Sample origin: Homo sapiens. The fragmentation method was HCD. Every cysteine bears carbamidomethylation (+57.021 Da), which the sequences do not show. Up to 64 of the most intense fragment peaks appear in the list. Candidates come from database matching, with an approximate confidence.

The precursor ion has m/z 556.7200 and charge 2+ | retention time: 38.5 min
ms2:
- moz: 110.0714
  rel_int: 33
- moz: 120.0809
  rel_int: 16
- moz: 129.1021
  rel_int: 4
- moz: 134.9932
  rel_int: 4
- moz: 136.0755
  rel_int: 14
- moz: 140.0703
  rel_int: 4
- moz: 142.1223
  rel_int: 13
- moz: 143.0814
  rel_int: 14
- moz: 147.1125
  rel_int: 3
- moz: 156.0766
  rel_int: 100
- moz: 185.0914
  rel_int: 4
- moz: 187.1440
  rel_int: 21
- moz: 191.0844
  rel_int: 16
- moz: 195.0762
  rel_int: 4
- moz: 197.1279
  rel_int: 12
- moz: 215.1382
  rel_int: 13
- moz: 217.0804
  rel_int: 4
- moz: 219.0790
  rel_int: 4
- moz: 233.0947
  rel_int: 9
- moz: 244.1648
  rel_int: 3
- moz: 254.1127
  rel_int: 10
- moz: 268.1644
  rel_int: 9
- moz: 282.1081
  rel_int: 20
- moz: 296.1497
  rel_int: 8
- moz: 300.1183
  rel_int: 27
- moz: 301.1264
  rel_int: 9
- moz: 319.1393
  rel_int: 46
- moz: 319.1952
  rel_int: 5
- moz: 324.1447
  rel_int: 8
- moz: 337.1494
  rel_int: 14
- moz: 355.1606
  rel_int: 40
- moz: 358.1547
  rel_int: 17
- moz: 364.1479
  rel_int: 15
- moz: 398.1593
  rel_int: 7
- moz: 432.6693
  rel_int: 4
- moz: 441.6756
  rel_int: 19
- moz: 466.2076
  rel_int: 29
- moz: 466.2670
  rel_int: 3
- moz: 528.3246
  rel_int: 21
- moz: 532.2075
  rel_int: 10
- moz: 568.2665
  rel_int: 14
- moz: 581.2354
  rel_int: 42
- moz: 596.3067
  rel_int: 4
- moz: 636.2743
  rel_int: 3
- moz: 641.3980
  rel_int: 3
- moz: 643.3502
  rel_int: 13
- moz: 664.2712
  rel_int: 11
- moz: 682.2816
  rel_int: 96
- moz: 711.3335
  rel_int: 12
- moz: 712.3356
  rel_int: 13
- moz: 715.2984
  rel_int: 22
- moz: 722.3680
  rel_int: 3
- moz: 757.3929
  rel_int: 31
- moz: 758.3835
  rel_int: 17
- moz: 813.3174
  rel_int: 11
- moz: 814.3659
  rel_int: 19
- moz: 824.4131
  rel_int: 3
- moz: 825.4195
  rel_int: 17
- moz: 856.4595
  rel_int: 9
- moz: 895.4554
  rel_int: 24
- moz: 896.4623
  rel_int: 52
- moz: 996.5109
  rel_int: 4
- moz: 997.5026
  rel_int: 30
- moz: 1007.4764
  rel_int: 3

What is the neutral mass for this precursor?
Applying (m/z − 1.00728) × 2 yields 1111.425 Da.

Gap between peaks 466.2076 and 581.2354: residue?
The match is aspartate (D): gap 115.0278, residue mass 115.0269.

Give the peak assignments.
mz,ion
156.0766,y(1)
319.1393,y(2)
466.2076,y(3)
581.2354,y(4)
682.2816,y(5)
813.3174,y(6)
300.1183,b(3)
532.2075,b(5)
301.1264,y(2)-H2O
664.2712,y(5)-H2O
398.1593,y(6)-H2O(2+)
441.6756,y(7)-H2O(2+)
195.0762,b(2)-H2O
282.1081,b(3)-H2O
185.0914,a(2)
191.0844,internal SM-CO
217.0804,internal TD
219.0790,internal SM
233.0947,internal MT
364.1479,internal TDF
110.0714,H immonium
120.0809,F immonium
136.0755,Y immonium

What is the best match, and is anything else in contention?
[-17.0265]-QTSMTDFYH (near certain)